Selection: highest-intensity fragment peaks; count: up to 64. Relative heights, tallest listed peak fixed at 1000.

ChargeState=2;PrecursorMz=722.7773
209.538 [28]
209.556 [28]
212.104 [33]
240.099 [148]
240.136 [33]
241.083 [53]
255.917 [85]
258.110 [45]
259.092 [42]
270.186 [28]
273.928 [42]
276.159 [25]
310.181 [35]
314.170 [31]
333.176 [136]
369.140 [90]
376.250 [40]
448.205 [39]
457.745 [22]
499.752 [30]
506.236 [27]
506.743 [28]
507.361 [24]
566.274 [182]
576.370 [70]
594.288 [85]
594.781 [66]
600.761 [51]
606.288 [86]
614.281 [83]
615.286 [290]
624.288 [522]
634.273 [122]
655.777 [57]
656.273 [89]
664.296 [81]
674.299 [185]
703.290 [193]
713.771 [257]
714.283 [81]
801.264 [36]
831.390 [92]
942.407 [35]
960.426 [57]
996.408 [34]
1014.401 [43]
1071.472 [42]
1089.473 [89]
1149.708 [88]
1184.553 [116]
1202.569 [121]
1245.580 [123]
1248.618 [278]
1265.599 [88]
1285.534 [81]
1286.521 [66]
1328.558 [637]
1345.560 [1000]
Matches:
- EQEEKS(+79.97)GEDGEK - confident, 99%
PTMs: phosphorylation on S6
Molecular formula: C53H86N15O30P
Precursor error: -0.1 ppm
Intensity explained: 22%
Residues the ladder does not order: E1-Q2, E3-K5, G7-E8, E11-K12
Fragment ions:
209.538 [28] [?]
209.556 [28] [?]
212.104 [33] [?]
240.099 [148] [b2-H2O]
240.136 [33] [?]
241.083 [53] [b2-NH3]
255.917 [85] [?]
258.110 [45] [b2]
259.092 [42] [?]
270.186 [28] [?]
273.928 [42] [?]
276.159 [25] [y2]
310.181 [35] [?]
314.170 [31] [?]
333.176 [136] [y3]
369.140 [90] [b3-H2O]
376.250 [40] [?]
448.205 [39] [y4]
457.745 [22] [?]
499.752 [30] [?]
506.236 [27] [?]
506.743 [28] [?]
507.361 [24] [?]
566.274 [182] [?]
576.370 [70] [?]
594.288 [85] [?]
594.781 [66] [?]
600.761 [51] [?]
606.288 [86] [?]
614.281 [83] [?]
615.286 [290] [?]
624.288 [522] [?]
634.273 [122] [y6]
655.777 [57] [?]
656.273 [89] [?]
664.296 [81] [?]
674.299 [185] [?]
703.290 [193] [y7-H3PO4]
713.771 [257] [p-H2O++]
714.283 [81] [?]
801.264 [36] [y7]
831.390 [92] [y8-H3PO4]
942.407 [35] [?]
960.426 [57] [y9-H3PO4]
996.408 [34] [?]
1014.401 [43] [b9-H3PO4]
1071.472 [42] [?]
1089.473 [89] [y10-H3PO4]
1149.708 [88] [?]
1184.553 [116] [?]
1202.569 [121] [?]
1245.580 [123] [?]
1248.618 [278] [?]
1265.599 [88] [?]
1285.534 [81] [?]
1286.521 [66] [?]
1328.558 [637] [?]
1345.560 [1000] [?]

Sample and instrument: Species sampled: Homo sapiens. The peptides result from digestion with trypsin. Instrument of acquisition: Q Exactive HF-X. Processing: isotope clusters collapsed and converted to charge 1; other peaks left as measured.